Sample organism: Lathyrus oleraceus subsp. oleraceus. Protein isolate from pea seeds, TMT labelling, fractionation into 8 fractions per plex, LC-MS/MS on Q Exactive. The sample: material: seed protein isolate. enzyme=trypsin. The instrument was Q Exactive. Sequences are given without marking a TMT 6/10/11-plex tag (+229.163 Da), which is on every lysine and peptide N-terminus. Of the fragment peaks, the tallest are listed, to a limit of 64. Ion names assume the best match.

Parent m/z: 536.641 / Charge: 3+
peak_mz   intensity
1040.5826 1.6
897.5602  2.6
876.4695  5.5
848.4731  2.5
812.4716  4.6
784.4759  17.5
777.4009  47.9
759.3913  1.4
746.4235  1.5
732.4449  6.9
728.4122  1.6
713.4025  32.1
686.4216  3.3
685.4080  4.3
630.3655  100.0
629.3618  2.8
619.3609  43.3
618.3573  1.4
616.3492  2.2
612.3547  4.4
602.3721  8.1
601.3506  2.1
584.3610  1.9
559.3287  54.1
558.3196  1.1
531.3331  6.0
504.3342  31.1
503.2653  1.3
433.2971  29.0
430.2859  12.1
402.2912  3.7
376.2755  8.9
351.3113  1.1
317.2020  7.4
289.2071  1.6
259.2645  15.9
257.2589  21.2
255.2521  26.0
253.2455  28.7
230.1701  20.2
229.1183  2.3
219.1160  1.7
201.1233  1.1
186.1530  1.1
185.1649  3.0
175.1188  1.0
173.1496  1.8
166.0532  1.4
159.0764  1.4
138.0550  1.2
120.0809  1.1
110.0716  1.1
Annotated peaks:
ion	m/z
y1	376.2755
y2	433.2971
y3	504.3342
y4	619.3609
y5	732.4449
b1	317.2020
b2	430.2859
b3	559.3287
b4	630.3655
b5	777.4009
b6	876.4695
y4-H2O	601.3506
b4-H2O	612.3547
b5-CH4SO	713.4025
b5-H2O	759.3913
b6-CH4SO	812.4716
b8-CH4SO	1040.5826
a1	289.2071
a2	402.2912
a3	531.3331
a4	602.3721
a6	848.4731
internal ID-CO	201.1233
internal ID	229.1183
intact tag	230.1701
Plausible peptides:
1. SLEAM(ox)VIDAGK: 0.99
Chemical formula: C64[13C]8H124N14[15N]2O22S
Calculated monoisotopic mass: 1606.9006 Da
Matched intensity: 75%
Cleavages seen: 10 of 10
Precursor neutral mass: 1606.901 Da
Order not shown by the fragments: none